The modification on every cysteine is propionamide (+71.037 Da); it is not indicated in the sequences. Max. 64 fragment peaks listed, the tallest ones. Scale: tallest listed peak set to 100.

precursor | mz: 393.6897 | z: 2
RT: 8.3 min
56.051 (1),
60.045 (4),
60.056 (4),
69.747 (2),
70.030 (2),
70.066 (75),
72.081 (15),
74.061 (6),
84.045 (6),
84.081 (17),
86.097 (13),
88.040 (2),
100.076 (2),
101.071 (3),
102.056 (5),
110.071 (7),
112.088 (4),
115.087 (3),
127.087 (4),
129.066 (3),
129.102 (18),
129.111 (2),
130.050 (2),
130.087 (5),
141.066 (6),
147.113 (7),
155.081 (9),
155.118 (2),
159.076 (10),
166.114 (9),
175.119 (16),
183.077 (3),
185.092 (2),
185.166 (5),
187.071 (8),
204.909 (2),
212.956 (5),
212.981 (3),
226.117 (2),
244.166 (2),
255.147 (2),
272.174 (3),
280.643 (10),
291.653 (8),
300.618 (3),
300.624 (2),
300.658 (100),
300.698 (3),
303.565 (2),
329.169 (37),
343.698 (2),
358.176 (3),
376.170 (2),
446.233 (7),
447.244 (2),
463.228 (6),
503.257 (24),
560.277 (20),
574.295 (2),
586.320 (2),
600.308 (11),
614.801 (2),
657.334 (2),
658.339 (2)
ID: ADPGSSPR (0.70); else GEPGAEAR (0.25)
Fragment ions (top candidate):
300.658 y6++
70.066 P immonium
503.257 y5+
175.119 y1+
600.308 y6+
159.076 a2+
155.081 internal-PG
187.071 b2+
291.653 y6-H2O++
446.233 y4+
127.087 internal-PG-CO
60.045 S immonium
112.088 R-NH3 immonium
272.174 y2+
358.176 y7++
88.040 D immonium
255.147 y2-NH3+
185.092 internal-SP

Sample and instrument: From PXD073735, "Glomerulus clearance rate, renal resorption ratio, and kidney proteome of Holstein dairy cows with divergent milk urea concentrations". This one is from Bos taurus. Conditions of this sample: strain: German Holstein; material: kidney cortex and medulla; medium: total mixed ration, 15% crude protein. Enzymatic digestion was performed using trypsin. Recorded on Q Exactive HF.